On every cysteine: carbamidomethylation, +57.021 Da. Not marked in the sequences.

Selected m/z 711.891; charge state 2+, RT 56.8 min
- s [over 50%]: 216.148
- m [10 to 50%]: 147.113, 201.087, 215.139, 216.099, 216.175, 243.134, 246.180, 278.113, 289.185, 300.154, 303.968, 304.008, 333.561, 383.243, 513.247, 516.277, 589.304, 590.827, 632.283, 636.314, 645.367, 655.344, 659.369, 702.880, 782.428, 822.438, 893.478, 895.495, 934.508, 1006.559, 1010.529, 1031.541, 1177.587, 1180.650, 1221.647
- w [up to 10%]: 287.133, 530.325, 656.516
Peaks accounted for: y1+ 147.113, a2+ 215.139, b2+ 243.134, y2+ 246.180, b3+ 300.154, y3+ 383.243, b10++ 589.304, y10++ 590.827, y5+ 645.367, y11++ 655.344, precursor-H2O++ 702.880, y6+ 782.428, y8+ 1010.529, b10+ 1177.587, y10+ 1180.650
First choice: IEGIDIHYVHVK (very strong, 99%)
Modified residues: none; Calculated monoisotopic mass: 1421.7667 Da; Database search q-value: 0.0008; Taxon: Danio rerio; Residues the ladder does not order: D5-I6, Y8-V9

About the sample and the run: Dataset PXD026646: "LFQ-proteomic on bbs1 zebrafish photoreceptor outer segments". The sample originates from Danio rerio. Outer segments isolated from dissected retinae, sucrose gradient enrichment, iST kit digestion (trypsin), iRT spike-in; nanoLC C18 (M-Class) on Q Exactive HF-X, DDA top20 HCD, label-free quantification. Conditions of this sample: material: photoreceptor outer segments (retina); genotype: bbs1 knockout; time: adult, 5 months; extract: sucrose gradient enriched outer segments. The digest was prepared with trypsin. The fragmentation method was HCD.